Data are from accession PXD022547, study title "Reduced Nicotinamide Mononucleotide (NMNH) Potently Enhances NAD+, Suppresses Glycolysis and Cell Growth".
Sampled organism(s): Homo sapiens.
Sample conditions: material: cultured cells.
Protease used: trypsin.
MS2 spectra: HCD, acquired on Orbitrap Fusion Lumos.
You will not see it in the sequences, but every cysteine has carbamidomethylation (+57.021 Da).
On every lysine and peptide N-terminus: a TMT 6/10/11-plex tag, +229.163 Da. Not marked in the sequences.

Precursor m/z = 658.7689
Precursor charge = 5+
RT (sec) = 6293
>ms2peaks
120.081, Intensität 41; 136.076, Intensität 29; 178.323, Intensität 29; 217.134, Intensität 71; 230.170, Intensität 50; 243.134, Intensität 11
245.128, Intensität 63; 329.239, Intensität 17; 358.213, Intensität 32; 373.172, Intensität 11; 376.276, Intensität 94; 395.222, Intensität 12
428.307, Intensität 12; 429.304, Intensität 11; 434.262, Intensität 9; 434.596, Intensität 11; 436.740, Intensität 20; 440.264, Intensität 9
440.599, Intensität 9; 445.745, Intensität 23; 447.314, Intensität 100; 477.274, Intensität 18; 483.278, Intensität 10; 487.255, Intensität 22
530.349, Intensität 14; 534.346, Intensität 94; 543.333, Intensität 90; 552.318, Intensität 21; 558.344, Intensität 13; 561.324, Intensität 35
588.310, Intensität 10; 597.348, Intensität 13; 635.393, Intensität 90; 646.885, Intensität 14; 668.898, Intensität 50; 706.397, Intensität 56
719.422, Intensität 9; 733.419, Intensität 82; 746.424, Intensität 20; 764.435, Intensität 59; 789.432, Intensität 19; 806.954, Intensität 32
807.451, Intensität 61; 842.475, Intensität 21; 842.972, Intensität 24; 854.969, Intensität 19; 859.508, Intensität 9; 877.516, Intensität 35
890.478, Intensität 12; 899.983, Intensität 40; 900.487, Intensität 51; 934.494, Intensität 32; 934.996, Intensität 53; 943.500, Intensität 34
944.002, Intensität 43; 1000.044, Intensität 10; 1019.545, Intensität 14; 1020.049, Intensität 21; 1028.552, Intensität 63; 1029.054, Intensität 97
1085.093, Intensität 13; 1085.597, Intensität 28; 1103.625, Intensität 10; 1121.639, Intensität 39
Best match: VVDYTTAKEFADSLGIPFLETSAK - 0.99
Modifications: only the fixed ones | Elemental formula: C143[13C]12H244N29[15N]3O45 | Calculated monoisotopic mass: 3288.8102 Da | Mass error: -0.6 ppm | Share of listed intensity explained: 89% | Neutral mass: 3288.808 Da | Order not shown by the fragments: T6-K8, P17-F18
Identified fragments:
120.081	immonium F
136.076	immonium Y
217.134	internal-PF-CO
230.170	intact tag
243.134	internal-LE
245.128	internal-PF
329.239	b1
358.213	internal-IPF
373.172	internal-DSLG
376.276	y1
428.307	b2
429.304	y2-H2O
447.314	y2
487.255	internal-PFLE
530.349	internal-TAK
534.346	y3
543.333	b3
552.318	y8-H2O²⁺
558.344	internal-AKE
561.324	y8²⁺
635.393	y4
668.898	b8²⁺
706.397	b4
733.419	b9²⁺
764.435	y5
789.432	b5-H2O
806.954	b10²⁺
807.451	b5
842.475	b11²⁺
842.972	b11²⁺ isotope
859.508	y6-H2O
877.516	y6
890.478	b6-H2O
899.983	b12²⁺
900.487	b12²⁺ isotope
934.494	b13-H2O²⁺
934.996	b13-NH3²⁺
943.500	b13²⁺
944.002	b13²⁺ isotope
1000.044	b14²⁺
1019.545	b15-H2O²⁺
1020.049	b15-NH3²⁺
1028.552	b15²⁺
1029.054	b15²⁺ isotope
1085.093	b16²⁺
1085.597	b16²⁺ isotope
1103.625	y8-H2O
1121.639	y8